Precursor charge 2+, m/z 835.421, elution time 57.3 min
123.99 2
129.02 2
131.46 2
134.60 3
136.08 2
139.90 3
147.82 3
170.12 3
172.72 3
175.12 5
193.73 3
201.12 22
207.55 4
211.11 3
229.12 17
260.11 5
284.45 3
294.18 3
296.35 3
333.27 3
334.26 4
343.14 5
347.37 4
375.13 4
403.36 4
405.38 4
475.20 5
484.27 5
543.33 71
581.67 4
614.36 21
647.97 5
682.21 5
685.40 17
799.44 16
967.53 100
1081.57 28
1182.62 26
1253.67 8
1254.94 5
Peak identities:
- y1+, 175.12
- y5+, 543.33
- y6+, 614.36
- y7+, 685.40
- y8+, 799.44
- y10+, 967.53
- y10++, 484.27
- y11+, 1081.57
- y12+, 1182.62
- y13+, 1253.67
- b2+, 229.12
- b2-H2O+, 211.11
- a2+, 201.12
- internal-MGA, 260.11
First choice: DIMGATNPANAAPGTIR [99%]
Monoisotopic mass: 1668.8254 Da | Share of listed intensity explained: 79% | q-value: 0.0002 | Source protein: Nucleoside diphosphate kinase (ndk, A0A2K8U5K0) | Position in protein: 88-104 | Species: Candidatus Thiodictyon | Measured neutral mass: 1668.827 Da | Order taken from the database: D1-I2, M3-G4, P8-A9, P13-I16

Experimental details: The sample was taken from Candidatus Thiodictyon syntrophicum str. Cad16. Purple sulfur bacterium str. Cad16T cultures were incubated in dialysis bags in the Lake Cadagno chemocline for three months. Samples were taken during day (light) and night (dark) to compare the proteome by label-free quantitative proteomics. Conditions of this sample: strain: Cad16T; genome: GCA_002813775.1; material: cells from in situ dialysis bag culture; medium: autotrophic Pfennig's medium II; setting: Lake Cadagno chemocline, in situ. enzyme=trypsin. Fragmentation: HCD; instrument: Q Exactive.